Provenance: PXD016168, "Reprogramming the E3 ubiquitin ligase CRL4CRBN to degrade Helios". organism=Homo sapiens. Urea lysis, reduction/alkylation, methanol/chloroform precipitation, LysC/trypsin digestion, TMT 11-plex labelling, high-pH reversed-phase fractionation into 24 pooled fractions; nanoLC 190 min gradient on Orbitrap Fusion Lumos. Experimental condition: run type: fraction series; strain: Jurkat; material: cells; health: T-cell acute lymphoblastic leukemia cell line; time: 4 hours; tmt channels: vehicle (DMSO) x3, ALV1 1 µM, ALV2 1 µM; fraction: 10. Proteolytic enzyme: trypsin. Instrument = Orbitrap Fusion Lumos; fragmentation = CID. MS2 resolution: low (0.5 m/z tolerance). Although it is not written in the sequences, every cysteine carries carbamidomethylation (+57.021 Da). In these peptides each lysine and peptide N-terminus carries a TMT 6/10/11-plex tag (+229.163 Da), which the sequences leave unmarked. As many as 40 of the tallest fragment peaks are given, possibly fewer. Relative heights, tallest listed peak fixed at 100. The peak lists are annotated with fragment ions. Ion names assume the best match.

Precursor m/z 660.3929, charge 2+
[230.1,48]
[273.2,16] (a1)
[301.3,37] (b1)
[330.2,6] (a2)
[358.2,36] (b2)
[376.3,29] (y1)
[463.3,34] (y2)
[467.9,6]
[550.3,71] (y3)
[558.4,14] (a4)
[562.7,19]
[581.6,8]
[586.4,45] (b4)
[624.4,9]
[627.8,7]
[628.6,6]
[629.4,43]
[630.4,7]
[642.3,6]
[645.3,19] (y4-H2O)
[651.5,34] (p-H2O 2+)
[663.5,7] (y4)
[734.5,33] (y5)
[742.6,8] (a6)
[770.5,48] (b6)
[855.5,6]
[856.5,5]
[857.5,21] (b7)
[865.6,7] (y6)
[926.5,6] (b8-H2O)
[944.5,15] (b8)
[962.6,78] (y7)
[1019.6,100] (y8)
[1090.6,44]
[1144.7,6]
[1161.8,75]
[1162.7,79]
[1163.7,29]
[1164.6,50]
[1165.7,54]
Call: AGPMALSSK
P(correct): 99%
Mods: only the fixed ones
Elemental formula: C52[13C]8H104N12[15N]2O16S
Monoisotopic mass: 1318.7685 Da
Precursor mass error: +2.1 ppm
From protein: Microtubule-associated protein 1A (MAP1A, P78559)
Protein positions: 2676-2684
Stretches of unproven order: none